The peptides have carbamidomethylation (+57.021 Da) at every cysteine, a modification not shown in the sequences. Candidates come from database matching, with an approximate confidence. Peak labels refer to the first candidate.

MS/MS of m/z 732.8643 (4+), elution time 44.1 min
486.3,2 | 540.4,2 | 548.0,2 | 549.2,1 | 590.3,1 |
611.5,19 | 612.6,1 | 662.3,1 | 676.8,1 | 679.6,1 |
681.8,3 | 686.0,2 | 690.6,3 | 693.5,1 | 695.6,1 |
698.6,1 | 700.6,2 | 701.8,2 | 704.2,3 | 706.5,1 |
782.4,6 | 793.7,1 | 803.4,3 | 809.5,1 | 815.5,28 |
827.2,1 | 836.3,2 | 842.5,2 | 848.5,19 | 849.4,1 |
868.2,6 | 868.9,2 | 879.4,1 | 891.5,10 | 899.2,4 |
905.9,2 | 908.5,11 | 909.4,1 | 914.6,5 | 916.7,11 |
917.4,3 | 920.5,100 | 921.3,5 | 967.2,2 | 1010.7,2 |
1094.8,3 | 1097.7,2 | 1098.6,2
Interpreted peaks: 611.5 (y_16^3) | 815.5 (y_22^3) | 848.5 (y_23^3) | 868.2 (y_15^2) | 916.7 (y_16^2) | 920.5 (y_25^3) | 1094.8 (y_20^2)
Interpretation: AVSEVVRPASTPPIM(ox)ASAIKDEDDEER (fairly confident)
Chemical formula: C122H202N34O47S
Theoretical neutral mass: 2927.4182 Da
Intensity explained: 64%
Backbone bonds with an ion: 6 of 26
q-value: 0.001
Precursor neutral mass: 2927.428 Da

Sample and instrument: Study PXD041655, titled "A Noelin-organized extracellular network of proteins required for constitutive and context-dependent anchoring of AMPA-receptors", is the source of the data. Species listed for the study: Mus musculus and Rattus norvegicus. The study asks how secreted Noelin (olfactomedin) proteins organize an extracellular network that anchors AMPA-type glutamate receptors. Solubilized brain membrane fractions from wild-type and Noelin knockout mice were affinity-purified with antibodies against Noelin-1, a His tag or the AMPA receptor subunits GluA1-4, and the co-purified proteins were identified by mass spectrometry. The sample: method: Orbitrap Elite, nanoLC-MS/MS, CID top-10, positive; genotype: Noelin-1 knockout; treatment: affinity purification with anti-Noelin-1 antibody (commercial). Proteins were digested with trypsin. Spectra were acquired by CID fragmentation. Fragment m/z values are accurate only to about 0.5.